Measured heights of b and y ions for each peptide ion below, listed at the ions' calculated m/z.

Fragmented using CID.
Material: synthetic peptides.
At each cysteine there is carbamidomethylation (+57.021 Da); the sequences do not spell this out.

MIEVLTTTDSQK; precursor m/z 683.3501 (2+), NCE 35
245.132	15	b2
275.171	3	y2
340.167	1	y6^2+
362.203	13	y3
374.174	29	b3
447.232	4	y8^2+
473.243	40	b4
477.230	27	y4
561.288	12	y10^2+
578.278	35	y5
586.327	50	b5
617.830	7	y11^2+
679.326	1	y6
687.375	1	b6
780.373	100	y7
788.422	5	b7
889.470	7	b8
893.457	74	y8
992.526	34	y9
1004.497	10	b9
1091.529	6	b10
1121.568	44	y10
1219.588	10	b11
1234.652	2	y11

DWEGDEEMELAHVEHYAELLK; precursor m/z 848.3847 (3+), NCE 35
251.665	1	y4^2+
260.197	1	y2
287.184	1	y5^2+
302.114	15	b2
373.281	1	y3
431.156	8	b3
437.245	1	y7^2+
488.178	2	b4
501.766	1	y8^2+
502.324	1	y4
551.301	2	y9^2+
573.361	1	y5
603.205	2	b5
619.830	3	y10^2+
655.349	6	y11^2+
711.891	5	y12^2+
721.780	1	b12^2+
732.247	2	b6
736.424	3	y6
776.412	5	y13^2+
835.836	1	b14^2+
841.932	1	y14^2+
861.290	1	b7
873.483	2	y7
904.365	1	b15^2+
906.453	11	y15^2+
985.897	1	b16^2+
992.330	2	b8
1002.525	3	y8
1021.415	14	b17^2+
1056.999	100	y18^2+
1085.937	2	b18^2+
1101.594	2	y9
1121.373	1	b9
1142.479	2	b19^2+
1199.021	4	b20^2+
1214.560	1	y20^2+
1234.457	1	b10
1238.653	2	y10
1305.494	1	b11
1309.690	1	y11
1422.774	1	y12
1442.553	1	b12
1541.621	1	b13
1551.817	1	y13
1670.664	1	b14
1970.786	1	b16

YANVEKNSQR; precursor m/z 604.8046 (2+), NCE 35
235.108	6	b2
316.677	2	y5^2+
349.151	26	b3
353.182	8	b6^2+
381.199	9	y6^2+
390.210	15	y3
430.733	8	y7^2+
448.219	15	b4
487.754	58	y8^2+
504.252	57	y4
517.749	9	b9^2+
523.273	34	y9^2+
577.262	32	b5
632.347	62	y5
705.357	17	b6
761.390	100	y6
819.400	34	b7
860.458	15	y7
906.432	5	b8
974.501	19	y8
1034.490	2	b9
1045.538	2	y9

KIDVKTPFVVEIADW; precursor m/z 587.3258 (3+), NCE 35
205.097	8	y1
242.186	1	b2
320.124	9	y2
343.216	1	b6^2+
357.213	1	b3
391.161	3	y3
456.282	1	b4
465.276	1	b8^2+
504.245	1	y4
514.811	2	b9^2+
564.345	6	b10^2+
584.377	1	b5
628.866	2	b11^2+
633.288	2	y5
652.848	1	y11^2+
685.408	16	b12^2+
685.424	16	b6
702.382	1	y12^2+
720.927	35	b13^2+
732.356	1	y6
759.896	1	y13^2+
778.440	100	b14^2+
782.477	1	b7
816.438	1	y14^2+
831.425	1	y7
929.545	1	b8
1028.614	1	b9
1075.546	1	y9
1127.682	1	b10
1176.594	1	y10
1369.809	1	b12

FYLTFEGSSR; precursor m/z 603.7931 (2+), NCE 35
175.119	1	y1
262.151	3	y2
311.139	46	b2
341.661	1	y6^2+
349.183	5	y3
406.204	28	y4
424.223	23	b3
448.727	8	y8^2+
525.271	17	b4
530.259	3	y9^2+
535.247	30	y5
672.339	9	b5
682.315	45	y6
783.363	89	y7
801.382	13	b6
858.403	2	b7
896.447	100	y8
945.435	2	b8
1032.467	1	b9
1059.510	2	y9

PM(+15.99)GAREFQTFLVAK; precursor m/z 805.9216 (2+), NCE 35
245.095	6	b2
302.117	2	b3
317.218	15	y3
373.154	5	b4
403.187	4	b7^2+
430.302	17	y4
467.216	18	b8^2+
477.276	6	y8^2+
517.740	26	b9^2+
529.255	19	b5
577.371	34	y5
591.274	69	b10^2+
647.816	100	b11^2+
655.367	18	y11^2+
658.298	25	b6
678.419	26	y6
697.350	43	b12^2+
732.869	64	b13^2+
757.395	52	y13^2+
933.425	23	b8
953.545	21	y8
1034.472	17	b9
1082.588	5	y9
1181.541	32	b10
1238.689	5	y10
1294.625	35	b11
1309.726	1	y11
1366.748	10	y12
1393.693	49	b12
1464.730	40	b13
1513.783	1	y13

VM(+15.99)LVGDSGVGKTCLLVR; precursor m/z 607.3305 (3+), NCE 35
175.119	1	y1
194.139	1	y3^2+
247.111	7	b2
274.187	1	y2
360.195	7	b3
381.221	1	y6^2+
387.271	1	y3
445.268	1	y7^2+
459.264	3	b4
473.779	1	y8^2+
500.355	1	y4
516.285	1	b5
523.313	1	y9^2+
551.824	1	y10^2+
595.340	10	y11^2+
631.312	1	b6
652.853	3	y12^2+
660.386	1	y5
660.818	1	b13^2+
681.364	32	y13^2+
717.360	1	b14^2+
718.344	1	b7
730.898	36	y14^2+
761.434	2	y6
773.902	1	b15^2+
775.365	1	b8
787.440	100	y15^2+
823.436	1	b16^2+
860.958	6	y16^2+
874.434	1	b9
889.529	1	y7
931.455	1	b10
946.550	1	y8
1045.619	1	y9
1059.550	1	b11
1102.640	1	y10
1189.672	1	y11
1304.699	1	y12
1361.721	1	y13
1546.797	1	b15

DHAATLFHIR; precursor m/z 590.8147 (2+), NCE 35
175.119	11	y1
253.093	36	b2
288.203	19	y2
305.153	3	b6^2+
324.130	17	b3
343.211	4	y5^2+
393.735	3	y6^2+
395.167	9	b4
425.262	13	y3
429.253	7	y7^2+
447.217	7	b8^2+
464.772	6	y8^2+
496.215	11	b5
503.759	13	b9^2+
533.301	94	y9^2+
572.330	100	y4
609.299	10	b6
685.414	18	y5
756.367	8	b7
786.462	26	y6
857.499	33	y7
893.426	5	b8
928.536	40	y8
1006.510	12	b9
1065.595	1	y9

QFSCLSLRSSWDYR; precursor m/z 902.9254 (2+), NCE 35
276.134	1	b2
338.182	60	y2
363.166	1	b3
453.209	1	y3
485.230	1	y7^2+
523.197	1	b4
540.269	3	b9^2+
585.289	1	y9^2+
636.281	1	b5
639.289	1	y4
641.831	3	y10^2+
723.313	1	b6
726.321	4	y5
734.338	3	b12^2+
765.362	3	y12^2+
813.353	12	y6
815.870	3	b13^2+
836.397	2	b7
969.454	1	y7
992.498	3	b8
1079.530	1	b9
1082.538	1	y8
1166.562	1	b10
1169.570	1	y9
1282.654	1	y10
1352.642	1	b11
1442.685	1	y11
1467.669	100	b12
1630.732	2	b13